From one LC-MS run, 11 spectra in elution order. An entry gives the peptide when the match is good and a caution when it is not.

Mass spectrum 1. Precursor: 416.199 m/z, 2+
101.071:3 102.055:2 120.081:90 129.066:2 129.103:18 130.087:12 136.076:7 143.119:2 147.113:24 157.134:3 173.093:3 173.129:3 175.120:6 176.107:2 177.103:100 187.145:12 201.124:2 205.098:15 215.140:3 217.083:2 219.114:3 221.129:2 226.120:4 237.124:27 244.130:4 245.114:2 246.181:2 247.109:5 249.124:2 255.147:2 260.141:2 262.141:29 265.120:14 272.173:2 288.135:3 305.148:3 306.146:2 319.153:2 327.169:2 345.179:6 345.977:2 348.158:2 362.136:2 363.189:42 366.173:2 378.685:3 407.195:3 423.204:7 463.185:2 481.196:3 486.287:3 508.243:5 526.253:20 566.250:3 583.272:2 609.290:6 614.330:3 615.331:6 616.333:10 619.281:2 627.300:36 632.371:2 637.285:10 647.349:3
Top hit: GFTYTDK (confidence 85%)
Labelled peaks: y1 147.11; y2 262.14; y3 363.19; y4 526.25; y5 627.30; b2 205.10; b3 306.15; y1-H2O 129.10; y1-NH3 130.09; y2-H2O 244.13; y2-NH3 245.11; y3-H2O 345.18; y4-H2O 508.24; y5-H2O 609.29; y5-H2O++ 305.15; y6-H2O++ 378.69; b3-H2O 288.14; a2 177.10; precursor-H2O++ 407.20; int. TD 217.08; int. FT-CO 221.13; int. TY-CO 237.12; int. TY-H2O 247.11; int. FT 249.12; int. TY 265.12; int. TYTD 481.20; imm F 120.08; imm Y 136.08

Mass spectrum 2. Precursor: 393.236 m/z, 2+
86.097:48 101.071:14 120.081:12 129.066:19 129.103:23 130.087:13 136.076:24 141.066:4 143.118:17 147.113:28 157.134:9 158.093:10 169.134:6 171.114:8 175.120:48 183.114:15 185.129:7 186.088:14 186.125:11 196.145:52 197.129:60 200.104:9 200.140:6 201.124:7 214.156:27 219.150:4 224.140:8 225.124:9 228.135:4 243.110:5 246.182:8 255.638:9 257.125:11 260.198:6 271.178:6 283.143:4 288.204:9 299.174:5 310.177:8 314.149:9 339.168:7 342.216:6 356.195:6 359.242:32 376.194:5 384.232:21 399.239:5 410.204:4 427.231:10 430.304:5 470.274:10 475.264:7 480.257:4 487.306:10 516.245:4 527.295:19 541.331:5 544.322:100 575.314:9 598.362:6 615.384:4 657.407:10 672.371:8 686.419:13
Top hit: QIGQALR (confidence 95%)
Labelled peaks: y1 175.12; y2 288.20; y3 359.24; y4 487.31; y5 544.32; y6 657.41; b3 299.17; b4 427.23; y1-NH3 158.09; y3-NH3 342.22; y4-NH3 470.27; y5-NH3 527.30; b2-H2O 224.14; b2-NH3 225.12; b4-NH3 410.20; b5-H2O 480.26; a1 101.07; a2 214.16; a3 271.18; a4 399.24; precursor-H2O++ 384.23; int. IG-CO 143.12; int. AL-CO 157.13; int. IG 171.11; int. AL 185.13; int. GQ 186.09; int. QA 200.10; int. GQA 257.13; imm L/I 86.10

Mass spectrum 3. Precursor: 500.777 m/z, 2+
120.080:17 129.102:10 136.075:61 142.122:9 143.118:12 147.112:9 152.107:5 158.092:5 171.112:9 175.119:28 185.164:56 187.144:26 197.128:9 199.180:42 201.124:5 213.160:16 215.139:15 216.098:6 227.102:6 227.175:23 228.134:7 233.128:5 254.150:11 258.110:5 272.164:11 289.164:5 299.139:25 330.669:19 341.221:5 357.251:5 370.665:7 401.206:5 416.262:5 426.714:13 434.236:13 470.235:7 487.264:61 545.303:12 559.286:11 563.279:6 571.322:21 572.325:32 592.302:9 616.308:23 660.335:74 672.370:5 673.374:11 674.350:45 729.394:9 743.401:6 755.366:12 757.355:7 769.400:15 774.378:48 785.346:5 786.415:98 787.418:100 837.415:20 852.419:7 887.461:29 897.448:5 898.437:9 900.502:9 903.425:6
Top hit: LLNPETASR (confidence 95%)
Labelled peaks: y1 175.12; y4 434.24; y5 563.28; y6 660.34; y6++ 330.67; y7 774.38; y8 887.46; b2 227.18; b3 341.22; y1-NH3 158.09; y7-NH3 757.36; a2 199.18

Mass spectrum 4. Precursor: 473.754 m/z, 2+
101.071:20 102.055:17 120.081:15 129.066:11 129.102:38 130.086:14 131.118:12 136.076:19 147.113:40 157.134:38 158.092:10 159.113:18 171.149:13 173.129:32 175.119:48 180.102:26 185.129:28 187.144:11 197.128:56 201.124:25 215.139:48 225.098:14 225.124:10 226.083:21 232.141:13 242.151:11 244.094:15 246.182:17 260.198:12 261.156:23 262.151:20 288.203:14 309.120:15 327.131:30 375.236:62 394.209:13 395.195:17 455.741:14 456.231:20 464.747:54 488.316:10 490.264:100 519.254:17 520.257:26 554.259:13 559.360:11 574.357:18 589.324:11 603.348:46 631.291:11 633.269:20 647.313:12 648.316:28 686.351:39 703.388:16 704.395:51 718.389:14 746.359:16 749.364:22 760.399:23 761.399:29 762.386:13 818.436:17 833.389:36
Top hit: QNTLDLSR (confidence 99%)
Labelled peaks: y1 175.12; y2 262.15; y3 375.24; y4 490.26; y5 603.35; y6 704.40; y7 818.44; y1-NH3 158.09; b2-H2O 225.10; b2-NH3 226.08; b3-NH3 327.13; b5-H2O 554.26; a1 101.07; precursor-H2O++ 464.75

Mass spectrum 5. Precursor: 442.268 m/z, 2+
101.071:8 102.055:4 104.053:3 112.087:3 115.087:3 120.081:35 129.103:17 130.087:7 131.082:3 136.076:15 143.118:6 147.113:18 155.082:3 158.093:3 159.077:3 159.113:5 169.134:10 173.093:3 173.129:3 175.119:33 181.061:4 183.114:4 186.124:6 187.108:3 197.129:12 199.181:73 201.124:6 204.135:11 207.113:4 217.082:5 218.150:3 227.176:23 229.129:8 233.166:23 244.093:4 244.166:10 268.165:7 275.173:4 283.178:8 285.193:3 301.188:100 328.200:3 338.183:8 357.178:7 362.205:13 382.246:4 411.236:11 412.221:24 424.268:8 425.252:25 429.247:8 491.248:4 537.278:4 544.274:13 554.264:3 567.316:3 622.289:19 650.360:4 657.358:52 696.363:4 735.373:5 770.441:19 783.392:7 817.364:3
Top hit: IILDQPGK (confidence 99%)
Labelled peaks: y1 147.11; y2 204.14; y3 301.19; y4 429.25; y5 544.27; y6 657.36; y7 770.44; b2 227.18; y1-H2O 129.10; y1-NH3 130.09; y2-H2O 186.12; y2-NH3 187.11; y3-H2O 283.18; y4-H2O 411.24; y4-NH3 412.22; a2 199.18; int. PG 155.08; int. DQ 244.09; int. LDQ 357.18; imm Q 101.07

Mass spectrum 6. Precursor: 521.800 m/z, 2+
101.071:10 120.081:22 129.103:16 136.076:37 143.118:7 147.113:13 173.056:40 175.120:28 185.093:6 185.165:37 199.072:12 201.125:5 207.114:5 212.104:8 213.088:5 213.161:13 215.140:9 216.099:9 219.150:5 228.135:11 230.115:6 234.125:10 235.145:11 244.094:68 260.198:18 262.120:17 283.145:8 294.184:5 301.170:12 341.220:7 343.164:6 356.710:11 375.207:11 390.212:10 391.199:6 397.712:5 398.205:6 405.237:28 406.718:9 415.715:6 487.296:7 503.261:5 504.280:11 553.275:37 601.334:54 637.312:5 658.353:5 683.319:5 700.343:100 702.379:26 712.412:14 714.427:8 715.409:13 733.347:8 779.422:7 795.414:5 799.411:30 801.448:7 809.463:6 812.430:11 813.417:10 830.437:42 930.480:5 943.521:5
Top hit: LVQTPLTDR (confidence 95%)
Labelled peaks: y1 175.12; y3 391.20; y4 504.28; y5 601.33; y5++ 301.17; y6 702.38; y7 830.44; b2 213.16; b3 341.22; y7-H2O 812.43; y7-NH3 813.42; y7-H2O++ 406.72; a2 185.17; imm Q 101.07

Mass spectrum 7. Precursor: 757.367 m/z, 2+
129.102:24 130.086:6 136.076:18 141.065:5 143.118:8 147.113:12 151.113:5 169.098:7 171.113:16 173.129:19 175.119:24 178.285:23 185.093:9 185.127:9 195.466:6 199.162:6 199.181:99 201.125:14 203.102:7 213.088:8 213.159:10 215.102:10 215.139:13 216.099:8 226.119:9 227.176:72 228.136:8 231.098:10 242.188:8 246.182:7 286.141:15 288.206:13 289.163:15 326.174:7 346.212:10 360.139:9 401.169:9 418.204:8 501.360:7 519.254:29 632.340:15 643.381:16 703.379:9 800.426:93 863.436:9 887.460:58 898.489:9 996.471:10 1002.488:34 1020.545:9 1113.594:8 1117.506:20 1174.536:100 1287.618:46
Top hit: none found

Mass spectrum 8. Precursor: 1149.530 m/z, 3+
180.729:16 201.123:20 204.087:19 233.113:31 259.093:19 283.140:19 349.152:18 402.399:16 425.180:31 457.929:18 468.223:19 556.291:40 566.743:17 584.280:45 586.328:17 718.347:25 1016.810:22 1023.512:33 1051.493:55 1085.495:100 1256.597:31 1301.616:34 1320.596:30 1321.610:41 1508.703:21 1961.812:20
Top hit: none found

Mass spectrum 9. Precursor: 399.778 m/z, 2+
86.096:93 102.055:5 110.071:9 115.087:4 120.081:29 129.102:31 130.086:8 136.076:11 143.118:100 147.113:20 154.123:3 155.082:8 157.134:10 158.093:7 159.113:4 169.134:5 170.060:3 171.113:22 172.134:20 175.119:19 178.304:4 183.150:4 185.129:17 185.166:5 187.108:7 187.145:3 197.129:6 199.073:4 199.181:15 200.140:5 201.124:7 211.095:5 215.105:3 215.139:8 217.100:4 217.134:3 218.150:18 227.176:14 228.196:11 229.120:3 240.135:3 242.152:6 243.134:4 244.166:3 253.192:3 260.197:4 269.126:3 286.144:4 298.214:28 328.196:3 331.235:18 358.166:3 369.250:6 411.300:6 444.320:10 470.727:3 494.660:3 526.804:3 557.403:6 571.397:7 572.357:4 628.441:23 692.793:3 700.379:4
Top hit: GIALILAK (confidence 95%)
Labelled peaks: y1 147.11; y2 218.15; y3 331.24; y4 444.32; y5 557.40; y6 628.44; b2 171.11; b3 242.15; y1-H2O 129.10; y1-NH3 130.09; y2-H2O 200.14; y2-NH3 201.12; a2 143.12; int. IA-CO 157.13; int. IA 185.13; int. LI-CO 199.18; int. LI 227.18; int. IAL 298.21; int. IALI 411.30; imm L/I 86.10

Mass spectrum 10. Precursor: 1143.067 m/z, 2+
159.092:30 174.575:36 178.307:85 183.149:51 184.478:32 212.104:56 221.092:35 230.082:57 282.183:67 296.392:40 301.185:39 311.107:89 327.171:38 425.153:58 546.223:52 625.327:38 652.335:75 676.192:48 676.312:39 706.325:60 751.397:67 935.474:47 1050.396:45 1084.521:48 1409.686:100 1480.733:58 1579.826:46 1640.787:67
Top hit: YM[+15.9949]NPAIVAPDAFDIVSFGVDK (confidence 90%)
Labelled peaks: y6 652.34; y7 751.40; y13 1409.69; y14 1480.73; y15 1579.83; b2 311.11; b3 425.15; b6 706.33; int. PAI 282.18; int. PDAFD 546.22

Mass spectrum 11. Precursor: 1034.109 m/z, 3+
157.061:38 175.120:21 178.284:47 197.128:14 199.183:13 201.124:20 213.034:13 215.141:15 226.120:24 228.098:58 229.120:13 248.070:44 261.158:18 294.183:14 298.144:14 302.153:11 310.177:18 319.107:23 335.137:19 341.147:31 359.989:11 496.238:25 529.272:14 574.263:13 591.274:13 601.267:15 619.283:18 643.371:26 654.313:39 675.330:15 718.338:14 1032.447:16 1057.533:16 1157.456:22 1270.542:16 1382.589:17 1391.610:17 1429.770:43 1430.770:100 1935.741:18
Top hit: none found

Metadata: Protease used: trypsin. MS instrument: Orbitrap Fusion Lumos.